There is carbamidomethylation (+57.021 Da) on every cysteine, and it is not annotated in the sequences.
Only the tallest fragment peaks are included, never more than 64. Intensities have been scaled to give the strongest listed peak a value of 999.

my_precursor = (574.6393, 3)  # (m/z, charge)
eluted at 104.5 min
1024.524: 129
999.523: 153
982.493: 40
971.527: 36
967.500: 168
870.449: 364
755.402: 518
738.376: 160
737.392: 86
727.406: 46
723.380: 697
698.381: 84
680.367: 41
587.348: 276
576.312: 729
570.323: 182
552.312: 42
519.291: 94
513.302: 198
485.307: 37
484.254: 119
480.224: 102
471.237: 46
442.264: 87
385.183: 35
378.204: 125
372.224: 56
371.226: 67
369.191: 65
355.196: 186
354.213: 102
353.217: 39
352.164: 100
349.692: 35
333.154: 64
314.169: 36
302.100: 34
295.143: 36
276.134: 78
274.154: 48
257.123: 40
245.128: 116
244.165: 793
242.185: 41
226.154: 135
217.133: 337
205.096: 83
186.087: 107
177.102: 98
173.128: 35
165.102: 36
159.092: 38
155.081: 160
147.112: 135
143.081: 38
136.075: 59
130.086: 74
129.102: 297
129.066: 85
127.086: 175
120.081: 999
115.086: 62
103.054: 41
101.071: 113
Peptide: KLEAAGQGPFFGFQPK (prob. 99%)
Monoisotopic mass: 1720.8937 Da; Precursor error: +1.4 ppm; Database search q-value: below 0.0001; From protein: Light-harvesting complex-like protein OHP2, chloroplastic (OHP2, Q9FEC1); Protein positions: 113-128; Neutral mass: 1720.896 Da
Fragment annotation:
101.071 imm(Q)
115.086 internal AA-CO
120.081 imm(F)
127.086 internal GP-CO
129.066 internal AG
129.102 y1-H2O
130.086 y1-NH3
143.081 internal AA
147.112 y1
155.081 internal GP
177.102 internal FG-CO
186.087 internal GQ
205.096 internal FG
217.133 internal PF-CO
226.154 y2-H2O
242.185 b2
244.165 y2
245.128 internal PF
257.123 internal AGQ
276.134 internal FQ
295.143 internal FF
314.169 internal LEA
333.154 internal GFQ
349.692 b7++
352.164 internal FFG
353.217 b3-H2O
354.213 y3-H2O
355.196 y3-NH3
371.226 b3
372.224 y3
378.204 b8++
442.264 b4
480.224 internal FGFQ
484.254 y8++
485.307 a5
513.302 b5
519.291 y4
552.312 b6-H2O
570.323 b6
576.312 y5
680.367 b7-H2O
698.381 b7
723.380 y6
727.406 a8
737.392 b8-H2O
738.376 b8-NH3
755.402 b8
870.449 y7
967.500 y8
971.527 a10
982.493 b10-NH3
999.523 b10
1024.524 y9

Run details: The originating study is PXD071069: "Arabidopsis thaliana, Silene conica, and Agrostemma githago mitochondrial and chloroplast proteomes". Conditions of this sample: organism: Arabidopsis thaliana; strain: Col-0; material: purified chloroplasts from rosette leaves; time: about 9 weeks after sowing; medium: potting mix, short day (10 h light); extract: PreOmics iST lysis, S-trap tryptic digest. The sample was digested using trypsin. The instrument was Q Exactive HF, and the fragmentation method was HCD.